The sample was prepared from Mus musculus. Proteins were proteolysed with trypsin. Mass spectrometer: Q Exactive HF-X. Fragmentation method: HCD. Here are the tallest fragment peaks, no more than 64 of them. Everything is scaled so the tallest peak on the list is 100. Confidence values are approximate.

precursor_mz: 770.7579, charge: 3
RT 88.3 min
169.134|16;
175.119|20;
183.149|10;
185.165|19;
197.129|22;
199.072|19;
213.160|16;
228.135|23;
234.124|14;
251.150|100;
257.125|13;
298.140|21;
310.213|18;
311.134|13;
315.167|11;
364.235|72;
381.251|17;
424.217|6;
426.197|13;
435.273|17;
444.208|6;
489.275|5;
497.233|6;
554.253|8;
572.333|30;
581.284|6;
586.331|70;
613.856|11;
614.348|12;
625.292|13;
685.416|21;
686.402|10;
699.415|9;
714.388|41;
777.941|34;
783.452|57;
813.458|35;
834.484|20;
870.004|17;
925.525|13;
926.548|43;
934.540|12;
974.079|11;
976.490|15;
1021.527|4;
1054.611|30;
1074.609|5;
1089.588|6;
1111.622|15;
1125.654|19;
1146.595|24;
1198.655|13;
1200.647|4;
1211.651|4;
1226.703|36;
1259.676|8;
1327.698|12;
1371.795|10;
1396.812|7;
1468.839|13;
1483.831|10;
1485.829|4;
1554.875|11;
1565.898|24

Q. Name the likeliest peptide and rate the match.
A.
* ESVQQAIASGITAQQIIHFLR [near certain]

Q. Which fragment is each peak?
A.
  175.12 y1
  435.27 y3
  572.33 y4
  685.42 y5
  1054.61 y8
  1125.65 y9
  1226.70 y10
  613.86 y10++
  1396.81 y12
  1483.83 y13
  1554.88 y14
  777.94 y14++
  834.48 y15++
  870.00 y16++
  444.21 b4
  925.53 y17-NH3++
  199.07 b2-H2O
  298.14 b3-H2O
  426.20 b4-H2O
  554.25 b5-H2O
  625.29 b6-H2O
  315.17 SVQ internal
Further peaks fit a co-eluting peptide: LHIPVIAPPPSLAEPLKELFK [z=3] - b2 251.15, b3 364.24, y12 1371.80, y13 1468.84, y14 1565.90